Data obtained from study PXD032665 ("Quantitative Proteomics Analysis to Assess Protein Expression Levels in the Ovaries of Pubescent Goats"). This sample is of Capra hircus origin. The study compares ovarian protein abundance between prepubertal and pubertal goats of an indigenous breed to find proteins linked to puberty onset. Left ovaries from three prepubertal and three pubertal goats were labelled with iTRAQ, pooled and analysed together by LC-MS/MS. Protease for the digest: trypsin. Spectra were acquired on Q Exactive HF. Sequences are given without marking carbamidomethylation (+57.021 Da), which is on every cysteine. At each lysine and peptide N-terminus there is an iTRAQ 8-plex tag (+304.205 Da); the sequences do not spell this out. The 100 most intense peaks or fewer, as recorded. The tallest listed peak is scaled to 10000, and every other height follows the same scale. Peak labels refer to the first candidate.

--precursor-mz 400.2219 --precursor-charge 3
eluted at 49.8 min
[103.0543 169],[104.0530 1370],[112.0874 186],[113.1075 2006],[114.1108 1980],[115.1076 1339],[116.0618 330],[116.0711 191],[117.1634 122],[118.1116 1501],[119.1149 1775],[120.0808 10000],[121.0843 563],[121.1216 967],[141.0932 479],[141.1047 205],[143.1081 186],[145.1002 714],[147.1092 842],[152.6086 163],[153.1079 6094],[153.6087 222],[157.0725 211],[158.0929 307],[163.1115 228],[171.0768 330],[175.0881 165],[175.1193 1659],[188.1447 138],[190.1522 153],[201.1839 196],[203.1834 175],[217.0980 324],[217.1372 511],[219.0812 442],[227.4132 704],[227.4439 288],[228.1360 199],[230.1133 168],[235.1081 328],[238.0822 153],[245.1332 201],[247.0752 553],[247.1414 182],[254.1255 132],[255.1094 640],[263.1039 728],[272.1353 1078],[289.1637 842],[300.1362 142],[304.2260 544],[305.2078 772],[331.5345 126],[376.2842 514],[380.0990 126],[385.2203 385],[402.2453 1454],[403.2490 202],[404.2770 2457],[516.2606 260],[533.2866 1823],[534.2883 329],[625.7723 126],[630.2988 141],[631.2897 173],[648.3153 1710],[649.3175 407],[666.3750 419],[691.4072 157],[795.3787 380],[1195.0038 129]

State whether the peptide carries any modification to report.
No, there is none to report.

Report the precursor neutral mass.
The expression (m/z − 1.00728) × 3 evaluates to 1197.644 Da.

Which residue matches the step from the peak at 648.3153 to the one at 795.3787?
The distance between the peaks is 147.0634, which fits the residue mass of phenylalanine (F), 147.0684.

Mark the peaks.
175.1193	y_1 +R
289.1637	y_2 +N
402.2453	y_3 +L
533.2866	y_4 +M
648.3153	y_5 +D
795.3787	y_6 +F
404.2770	b_1 +V
666.3750	b_3 +FD
158.0929	y_1-NH3
272.1353	y_2-NH3
385.2203	y_3-NH3
516.2606	y_4-NH3
630.2988	y_5-H2O
631.2897	y_5-NH3
376.2842	a_1
217.1372	int(ML-CO)
219.0812	int(DM-CO)
228.1360	int(LN)
235.1081	int(FD-CO)
245.1332	int(ML)
247.0752	int(DM)
263.1039	int(FD)
104.0530	Imm-M
112.0874	Imm-R-NH3
113.1075	reporter
114.1108	reporter
115.1076	reporter
118.1116	reporter
119.1149	reporter
121.1216	reporter
403.2490	y_3 iso1
534.2883	y_4 iso1
649.3175	y_5 iso1

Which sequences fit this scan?
VFDMLNR - confident